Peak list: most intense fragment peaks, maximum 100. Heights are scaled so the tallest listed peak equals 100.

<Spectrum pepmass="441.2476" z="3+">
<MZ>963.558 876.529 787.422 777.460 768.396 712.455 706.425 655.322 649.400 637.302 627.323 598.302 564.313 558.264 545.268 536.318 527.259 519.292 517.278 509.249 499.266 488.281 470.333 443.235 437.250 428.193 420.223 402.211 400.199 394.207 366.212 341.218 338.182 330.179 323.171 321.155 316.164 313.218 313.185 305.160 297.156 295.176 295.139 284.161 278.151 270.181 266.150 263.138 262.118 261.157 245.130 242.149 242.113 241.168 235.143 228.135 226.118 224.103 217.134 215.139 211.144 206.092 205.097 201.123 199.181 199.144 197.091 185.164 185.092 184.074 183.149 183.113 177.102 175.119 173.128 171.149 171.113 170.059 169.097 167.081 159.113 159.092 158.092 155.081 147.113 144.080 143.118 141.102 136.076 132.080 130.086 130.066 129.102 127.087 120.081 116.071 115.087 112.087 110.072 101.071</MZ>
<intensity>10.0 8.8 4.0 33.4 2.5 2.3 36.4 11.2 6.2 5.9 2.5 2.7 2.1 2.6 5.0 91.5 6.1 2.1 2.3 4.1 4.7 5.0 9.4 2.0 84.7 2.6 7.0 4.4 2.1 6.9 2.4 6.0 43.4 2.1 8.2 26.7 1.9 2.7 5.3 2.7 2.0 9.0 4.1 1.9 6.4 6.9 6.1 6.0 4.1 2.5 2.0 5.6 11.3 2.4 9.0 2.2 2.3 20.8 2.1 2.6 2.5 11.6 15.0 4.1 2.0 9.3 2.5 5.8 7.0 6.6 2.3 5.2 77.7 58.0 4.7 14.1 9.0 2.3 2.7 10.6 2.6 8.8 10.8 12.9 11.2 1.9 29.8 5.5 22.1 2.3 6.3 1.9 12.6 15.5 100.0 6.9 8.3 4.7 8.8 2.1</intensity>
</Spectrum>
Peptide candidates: {"GFGPSVAGIVVYR": "99%"}
Mass error: +1.5 ppm; Backbone bonds with an ion: 11 of 12; Protein's organism: Neurospora crassa; Measured neutral mass: 1320.721 Da
Assignments:
y1	175.12
y2	338.18
y3	437.25
y4	536.32
y5	649.40
y6	706.43
y7	777.46
y8	876.53
y9	963.56
b2	205.10
b3	262.12
b6	545.27
y1-NH3	158.09
y2-NH3	321.16
y3-NH3	420.22
y4-NH3	519.29
b5-H2O	428.19
b6-H2O	527.26
b7-H2O	598.30
b8-H2O	655.32
b9-H2O	768.40
a2	177.10
a6	517.28
internal GP-CO	127.09
internal VA-CO	143.12
internal GP	155.08
internal PS-H2O	167.08
internal VA	171.11
internal VV-CO	171.15
internal PS	185.09
internal VV	199.14
internal GPS-H2O	224.10
internal VAG	228.14
internal VY-CO	235.14
internal GPS	242.11
internal AGI	242.15
internal VY	263.14
internal PSV-H2O	266.15
internal GIV	270.18
internal PSV	284.16
internal VAGI	341.22
immonium R-NH3	112.09
immonium F	120.08
immonium Y	136.08

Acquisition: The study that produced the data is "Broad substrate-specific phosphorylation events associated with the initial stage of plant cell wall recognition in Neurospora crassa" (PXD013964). Derived from Neurospora crassa. The sample: strain: FGSC 2489; genotype: wild type; medium: Vogel's salts, pre-grown on 2% sucrose; treatment: glucomannodextrins; dose: 2 mM; time: 2 minute. Proteins were proteolysed with trypsin. Instrument = Q Exactive.